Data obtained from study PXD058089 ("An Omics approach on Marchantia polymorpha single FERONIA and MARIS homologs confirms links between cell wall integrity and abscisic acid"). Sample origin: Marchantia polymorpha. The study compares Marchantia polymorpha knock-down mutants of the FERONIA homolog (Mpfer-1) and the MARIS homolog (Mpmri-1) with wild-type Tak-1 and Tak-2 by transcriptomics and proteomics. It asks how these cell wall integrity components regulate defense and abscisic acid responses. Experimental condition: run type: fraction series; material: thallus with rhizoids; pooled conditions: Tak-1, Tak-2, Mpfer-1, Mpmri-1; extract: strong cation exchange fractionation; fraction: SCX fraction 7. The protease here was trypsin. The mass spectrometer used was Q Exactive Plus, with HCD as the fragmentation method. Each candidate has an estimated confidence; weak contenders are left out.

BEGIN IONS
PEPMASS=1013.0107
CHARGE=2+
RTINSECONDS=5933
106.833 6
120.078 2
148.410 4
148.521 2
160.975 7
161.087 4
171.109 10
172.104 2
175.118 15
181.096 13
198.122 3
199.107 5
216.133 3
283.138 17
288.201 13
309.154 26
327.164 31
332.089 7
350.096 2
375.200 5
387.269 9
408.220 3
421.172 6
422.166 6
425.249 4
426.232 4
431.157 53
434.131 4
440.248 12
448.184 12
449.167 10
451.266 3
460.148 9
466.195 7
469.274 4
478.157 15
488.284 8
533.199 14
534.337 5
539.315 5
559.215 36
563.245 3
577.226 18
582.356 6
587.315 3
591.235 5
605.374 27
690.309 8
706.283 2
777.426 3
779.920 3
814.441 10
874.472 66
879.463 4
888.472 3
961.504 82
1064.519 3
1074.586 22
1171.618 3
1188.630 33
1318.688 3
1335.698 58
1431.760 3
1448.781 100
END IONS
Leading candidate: VC(triox)PTQIFNLSPGDAFVIR (prob. 0.85)
Cleavages seen: 13 of 17; Precursor neutral mass: 2024.007 Da
Ions assigned: 175.118 [y1], 288.201 [y2], 387.269 [y3], 534.337 [y4], 605.374 [y5], 777.426 [y7], 874.472 [y8], 961.504 [y9], 1074.586 [y10], 1188.630 [y11], 1335.698 [y12], 1448.781 [y13], 449.167 [b4], 577.226 [b5], 690.309 [b6], 1431.760 [y13-NH3], 779.920 [y14-H2O^2+], 879.463 [y16-NH3^2+], 431.157 [b4-H2O], 559.215 [b5-H2O], 421.172 [a4], 181.096 [int(PT-H2O)], 199.107 [int(PT)], 309.154 [int(PTQ-H2O)], 327.164 [int(PTQ)], 375.200 [int(IFN)], 440.248 [int(PTQI)], 478.157 [int(C(triox)PTQ)], 488.284 [int(IFNL)], 587.315 [int(PTQIF)], 120.078 [imm(F)]